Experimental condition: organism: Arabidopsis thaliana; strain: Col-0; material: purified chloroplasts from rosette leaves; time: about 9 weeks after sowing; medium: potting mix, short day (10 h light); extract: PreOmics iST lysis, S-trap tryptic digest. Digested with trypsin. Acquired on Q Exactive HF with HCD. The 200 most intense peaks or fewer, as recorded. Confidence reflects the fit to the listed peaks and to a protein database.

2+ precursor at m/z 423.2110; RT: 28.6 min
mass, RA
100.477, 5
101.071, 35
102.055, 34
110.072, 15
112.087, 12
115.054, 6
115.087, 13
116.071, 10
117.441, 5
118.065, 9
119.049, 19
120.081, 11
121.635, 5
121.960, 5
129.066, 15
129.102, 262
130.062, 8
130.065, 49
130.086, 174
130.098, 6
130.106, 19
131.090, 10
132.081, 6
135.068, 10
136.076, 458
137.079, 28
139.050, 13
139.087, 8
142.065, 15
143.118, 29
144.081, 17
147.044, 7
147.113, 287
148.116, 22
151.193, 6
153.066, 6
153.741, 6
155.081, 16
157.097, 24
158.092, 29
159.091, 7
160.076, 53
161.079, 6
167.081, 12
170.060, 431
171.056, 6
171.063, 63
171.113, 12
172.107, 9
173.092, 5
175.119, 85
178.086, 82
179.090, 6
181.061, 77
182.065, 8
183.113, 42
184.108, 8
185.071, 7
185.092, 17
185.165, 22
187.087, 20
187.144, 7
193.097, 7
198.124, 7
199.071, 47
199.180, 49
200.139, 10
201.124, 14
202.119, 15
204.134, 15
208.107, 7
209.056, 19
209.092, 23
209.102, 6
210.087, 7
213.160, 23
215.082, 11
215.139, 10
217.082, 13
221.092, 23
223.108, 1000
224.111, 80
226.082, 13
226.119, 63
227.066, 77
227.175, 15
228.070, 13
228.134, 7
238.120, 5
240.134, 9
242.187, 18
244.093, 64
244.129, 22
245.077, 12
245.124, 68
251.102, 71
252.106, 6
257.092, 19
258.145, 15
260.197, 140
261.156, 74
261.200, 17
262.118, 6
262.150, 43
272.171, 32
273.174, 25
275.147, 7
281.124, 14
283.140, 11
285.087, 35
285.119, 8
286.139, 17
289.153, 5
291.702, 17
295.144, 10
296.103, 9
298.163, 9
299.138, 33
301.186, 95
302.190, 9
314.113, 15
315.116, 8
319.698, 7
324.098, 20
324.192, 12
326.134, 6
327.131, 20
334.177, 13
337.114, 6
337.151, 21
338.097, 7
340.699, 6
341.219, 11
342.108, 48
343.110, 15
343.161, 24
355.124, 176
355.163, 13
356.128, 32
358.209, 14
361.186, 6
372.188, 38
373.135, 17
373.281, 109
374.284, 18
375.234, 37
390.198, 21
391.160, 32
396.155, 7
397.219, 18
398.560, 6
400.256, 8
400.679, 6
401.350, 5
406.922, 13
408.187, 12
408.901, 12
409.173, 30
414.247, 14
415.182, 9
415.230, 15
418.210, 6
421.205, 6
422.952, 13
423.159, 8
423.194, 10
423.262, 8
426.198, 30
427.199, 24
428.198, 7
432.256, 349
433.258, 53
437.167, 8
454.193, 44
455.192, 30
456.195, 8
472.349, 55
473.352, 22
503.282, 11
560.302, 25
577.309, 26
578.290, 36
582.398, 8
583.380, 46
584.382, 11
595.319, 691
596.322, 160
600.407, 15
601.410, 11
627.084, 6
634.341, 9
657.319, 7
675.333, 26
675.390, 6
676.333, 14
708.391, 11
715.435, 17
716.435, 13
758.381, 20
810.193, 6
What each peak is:
175.119	y1
262.150	y2
375.234	y3
432.256	y4
595.319	y5
298.163	y5^2+
758.381	y6
251.102	b2
158.092	y1-NH3
245.124	y2-NH3
358.209	y3-NH3
414.247	y4-H2O
415.230	y4-NH3
577.309	y5-H2O
578.290	y5-NH3
396.155	b3-H2O
223.108	a2
143.118	int. GI-CO
171.113	int. GI
183.113	int. IS-H2O
193.097	int. YG-CO
201.124	int. IS
221.092	int. YG
240.134	int. GIS-H2O
258.145	int. GIS
299.138	int. YY-CO
327.131	int. YY
334.177	int. YGI
421.205	int. YGIS
112.087	immonium R-NH3
136.076	immonium Y
137.079	immonium Y iso1
224.111	a2 iso1
252.106	b2 iso1
433.258	y4 iso1
596.322	y5 iso1
Proposed sequence: SYYGISR, 0.99
Formula: C38H56N10O12; Error: -0.6 ppm; Share of listed intensity explained: 44%; Backbone bonds with an ion: 6 of 6; Measured neutral mass: 844.407 Da